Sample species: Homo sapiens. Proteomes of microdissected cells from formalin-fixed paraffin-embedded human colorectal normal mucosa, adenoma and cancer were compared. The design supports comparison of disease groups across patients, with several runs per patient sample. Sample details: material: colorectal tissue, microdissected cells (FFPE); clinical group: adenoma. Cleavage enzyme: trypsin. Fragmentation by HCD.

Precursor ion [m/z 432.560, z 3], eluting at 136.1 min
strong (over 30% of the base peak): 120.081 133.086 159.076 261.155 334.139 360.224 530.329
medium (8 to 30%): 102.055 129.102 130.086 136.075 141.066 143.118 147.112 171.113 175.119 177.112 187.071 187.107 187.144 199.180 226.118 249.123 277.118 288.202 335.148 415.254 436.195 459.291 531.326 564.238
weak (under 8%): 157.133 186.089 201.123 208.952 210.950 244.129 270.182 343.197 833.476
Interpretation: GEFEGFVAVVNK
Estimated probability: 0.99
Modified residues: none | Elemental formula: C60H90N14O18 | Calculated mass: 1294.6558 Da | Intensity explained: 66% | Protein match: Dipeptidyl peptidase 3 (DPP3, Q9NY33) | Residues: 326-337
Marked peaks: 102.055 is Imm-E; 120.081 is Imm-F; 129.102 is y1-H2O; 130.086 is y1-NH3; 143.118 is internal VA-CO; 147.112 is y1; 159.076 is a2; 171.113 is internal VA; 187.071 is b2; 244.129 is y2-NH3; 249.123 is internal EF-CO; 261.155 is y2; 270.182 is internal VAV; 277.118 is internal EF; 334.139 is b3; 343.197 is y3-NH3; 360.224 is y3; 459.291 is y4; 530.329 is y5